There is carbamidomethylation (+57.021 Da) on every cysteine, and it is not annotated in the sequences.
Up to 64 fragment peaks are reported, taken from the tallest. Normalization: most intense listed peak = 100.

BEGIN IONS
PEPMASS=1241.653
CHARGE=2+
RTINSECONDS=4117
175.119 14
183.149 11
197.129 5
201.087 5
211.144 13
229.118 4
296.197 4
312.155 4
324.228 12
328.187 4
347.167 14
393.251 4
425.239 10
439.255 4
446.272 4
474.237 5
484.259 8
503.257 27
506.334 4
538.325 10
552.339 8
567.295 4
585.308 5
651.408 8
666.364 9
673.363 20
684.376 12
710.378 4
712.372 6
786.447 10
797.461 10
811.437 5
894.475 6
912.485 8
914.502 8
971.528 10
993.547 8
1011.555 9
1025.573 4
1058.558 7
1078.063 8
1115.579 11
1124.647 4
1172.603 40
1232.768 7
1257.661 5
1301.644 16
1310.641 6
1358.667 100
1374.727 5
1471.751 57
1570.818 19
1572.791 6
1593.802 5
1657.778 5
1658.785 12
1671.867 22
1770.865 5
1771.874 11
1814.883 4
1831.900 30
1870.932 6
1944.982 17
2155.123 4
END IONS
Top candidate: LDVPILCTVIGEGGSGGALGIGVGDR (prob. 0.99)
Modifications: only the fixed ones
Calculated monoisotopic mass: 2481.2897 Da
Explained intensity: 80%
Bond coverage: 20 of 25
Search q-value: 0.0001
Protein: Acetyl-coenzyme A carboxylase carboxyl transferase subunit alpha (accA, P74638)
Position in protein: 193-218
Residues whose order the peaks leave open: L1-D2, G17-A18, G20-I21, G22-V23, G24-D25
Peak assignments:
175.12: y1
347.17: y3
503.26: y5
673.36: y7
786.45: y8
914.50: y10
971.53: y11
1058.56: y12
1115.58: y13
1172.60: y14
1301.64: y15
1358.67: y16
1471.75: y17
1570.82: y18
1671.87: y19
1831.90: y20
1944.98: y21
2155.12: y23
1078.06: y23^2
229.12: b2
328.19: b3
425.24: b4
538.33: b5
651.41: b6
811.44: b7
912.49: b8
1011.56: b9
1124.65: b10
1814.88: y20-17
894.48: b8-18
993.55: b9-18
183.15: internal-PI-28
197.13: internal-VP
211.14: internal-PI
312.16: internal-DVP
324.23: internal-PIL
474.24: internal-LCTV
484.26: internal-PILC
585.31: internal-PILCT
684.38: internal-PILCTV

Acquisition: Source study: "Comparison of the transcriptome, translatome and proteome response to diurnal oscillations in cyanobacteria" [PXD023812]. Biological source: Synechocystis sp. PCC 6803 substr. GT-I. The study asks why oscillating transcription under day-night cycles does not translate into oscillating protein levels in cyanobacteria. Synechocystis sp. PCC 6803 was grown in a turbidostat photobioreactor under an artificial sinusoidal day-night light regime and sampled at five diurnal time points in duplicate. The runs are the shotgun proteomics layer of a transcriptome, translatome and proteome comparison. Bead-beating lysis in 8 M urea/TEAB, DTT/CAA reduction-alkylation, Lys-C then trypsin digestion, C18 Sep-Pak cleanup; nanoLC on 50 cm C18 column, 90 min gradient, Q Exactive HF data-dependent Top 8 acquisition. The sample: strain: PCC 6803 substrain GT-I; material: cells; medium: BG-11; setting: turbidostat photobioreactor, artificial day-night light regime, 7% CO2. Digest: trypsin. Tandem mass spectra were obtained on Q Exactive HF by means of HCD fragmentation.